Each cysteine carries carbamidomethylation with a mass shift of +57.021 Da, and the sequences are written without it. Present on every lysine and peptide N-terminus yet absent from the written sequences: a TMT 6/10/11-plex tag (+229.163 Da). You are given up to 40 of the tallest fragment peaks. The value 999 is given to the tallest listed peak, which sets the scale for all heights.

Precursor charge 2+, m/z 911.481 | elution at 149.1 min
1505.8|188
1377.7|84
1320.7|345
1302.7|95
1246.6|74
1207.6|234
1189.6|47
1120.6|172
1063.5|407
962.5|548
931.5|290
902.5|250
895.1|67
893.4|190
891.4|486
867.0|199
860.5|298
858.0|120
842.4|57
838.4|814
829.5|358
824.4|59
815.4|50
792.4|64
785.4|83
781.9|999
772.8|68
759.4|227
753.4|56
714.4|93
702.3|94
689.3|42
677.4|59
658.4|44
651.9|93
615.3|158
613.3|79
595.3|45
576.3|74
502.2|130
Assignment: QAFTDVATGSLGQGLGA [high, 98%]
Elemental formula: C76[13C]4H129N20[15N]O27 | Theoretical neutral mass: 1820.9471 Da | Share of listed intensity explained: 56% | Cleavages seen: 11 of 16 | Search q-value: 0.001 | Organism: Homo sapiens | Precursor neutral mass: 1820.947 Da | Cleavage: one end was not made by the enzyme
Marked peaks:
502.2: y6
576.3: b3
615.3: y7
677.4: b4
702.3: y8
759.4: y9
792.4: b5
842.4: y10-H2O
860.5: y10
891.4: b6
902.5: precursor-H2O^2
931.5: y11
962.5: b7
1063.5: b8
1120.6: b9
1189.6: b10-H2O
1207.6: b10
1246.6: y14
1302.7: b11-H2O
1320.7: b11
1377.7: b12
1505.8: b13

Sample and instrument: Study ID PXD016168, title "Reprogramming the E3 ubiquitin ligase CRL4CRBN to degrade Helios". The sample was taken from Homo sapiens. Recorded for this sample: run type: fraction series; strain: Jurkat; material: cells; health: T-cell acute lymphoblastic leukemia cell line; time: 4 hours; tmt channels: vehicle (DMSO) x3, ALV1 1 µM, ALV2 1 µM; fraction: 1. Proteins were cut into peptides with trypsin. Mass spectrometer: Orbitrap Fusion Lumos. Fragmentation method: CID. Fragment tolerance: 0.5 m/z.